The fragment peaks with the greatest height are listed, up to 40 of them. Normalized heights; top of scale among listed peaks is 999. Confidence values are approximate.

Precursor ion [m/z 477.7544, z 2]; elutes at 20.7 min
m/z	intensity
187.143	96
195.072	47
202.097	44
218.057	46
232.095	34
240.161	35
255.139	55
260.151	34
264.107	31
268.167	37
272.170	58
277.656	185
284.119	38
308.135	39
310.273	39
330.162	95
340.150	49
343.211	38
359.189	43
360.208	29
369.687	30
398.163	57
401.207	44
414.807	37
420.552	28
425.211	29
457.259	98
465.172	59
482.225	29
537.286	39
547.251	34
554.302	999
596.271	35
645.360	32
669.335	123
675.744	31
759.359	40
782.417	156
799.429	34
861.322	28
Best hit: ATLDPNAPR - almost certain
Mods: none; Elemental formula: C40H67N13O14; Calculated mass: 953.4930 Da; Mass error: +1.3 ppm; Backbone bonds with an ion: 6 of 8; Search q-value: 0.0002
Identified fragments:
187.143	96	n/a
195.072	47	n/a
202.097	44	n/a
218.057	46	n/a
232.095	34	n/a
240.161	35	n/a
255.139	55	n/a
260.151	34	n/a
264.107	31	n/a
268.167	37	b3-H2O+
272.170	58	y2+
277.656	185	y5++
284.119	38	n/a
308.135	39	n/a
310.273	39	n/a
330.162	95	n/a
340.150	49	n/a
343.211	38	y3+
359.189	43	n/a
360.208	29	n/a
369.687	30	n/a
398.163	57	n/a
401.207	44	b4+
414.807	37	n/a
420.552	28	n/a
425.211	29	n/a
457.259	98	y4+
465.172	59	n/a
482.225	29	n/a
537.286	39	y5-NH3+
547.251	34	n/a
554.302	999	y5+
596.271	35	n/a
645.360	32	n/a
669.335	123	y6+
675.744	31	n/a
759.359	40	n/a
782.417	156	y7+
799.429	34	n/a
861.322	28	n/a

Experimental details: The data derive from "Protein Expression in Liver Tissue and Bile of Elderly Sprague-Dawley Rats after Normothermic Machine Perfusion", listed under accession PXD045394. Species: Rattus norvegicus. Sample conditions: strain: Sprague-Dawley; material: liver tissue. Peptides were produced with trypsin as the protease. Measured on impact II.